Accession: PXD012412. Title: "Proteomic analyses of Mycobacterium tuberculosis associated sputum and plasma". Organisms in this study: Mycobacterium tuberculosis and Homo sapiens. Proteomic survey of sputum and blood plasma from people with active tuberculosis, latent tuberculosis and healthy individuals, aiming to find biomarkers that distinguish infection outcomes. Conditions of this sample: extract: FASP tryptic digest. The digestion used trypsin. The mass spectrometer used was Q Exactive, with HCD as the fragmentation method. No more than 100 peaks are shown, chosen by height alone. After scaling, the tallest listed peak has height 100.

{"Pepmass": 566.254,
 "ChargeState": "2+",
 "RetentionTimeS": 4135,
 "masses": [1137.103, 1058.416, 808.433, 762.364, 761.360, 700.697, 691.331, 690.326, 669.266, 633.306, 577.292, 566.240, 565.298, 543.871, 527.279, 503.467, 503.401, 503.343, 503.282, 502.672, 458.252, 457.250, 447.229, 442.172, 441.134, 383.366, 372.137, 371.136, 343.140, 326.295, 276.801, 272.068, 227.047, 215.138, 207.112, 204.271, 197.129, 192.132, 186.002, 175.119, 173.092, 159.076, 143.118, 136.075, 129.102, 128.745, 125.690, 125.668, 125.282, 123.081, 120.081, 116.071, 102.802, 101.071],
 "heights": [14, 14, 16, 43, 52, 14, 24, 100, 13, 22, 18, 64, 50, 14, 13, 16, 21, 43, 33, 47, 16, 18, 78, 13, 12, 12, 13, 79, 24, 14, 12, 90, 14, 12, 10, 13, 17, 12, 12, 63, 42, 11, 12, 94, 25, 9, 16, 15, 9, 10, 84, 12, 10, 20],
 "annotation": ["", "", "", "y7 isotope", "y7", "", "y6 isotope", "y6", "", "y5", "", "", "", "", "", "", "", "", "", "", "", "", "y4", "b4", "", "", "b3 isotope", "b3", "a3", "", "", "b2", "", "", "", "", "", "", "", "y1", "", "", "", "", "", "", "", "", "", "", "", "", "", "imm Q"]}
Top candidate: C[Pyro-carbamidomethyl]QVAGWGSQR
Confidence in the match: more likely than not, 75%
Precursor neutral mass: 1130.493 Da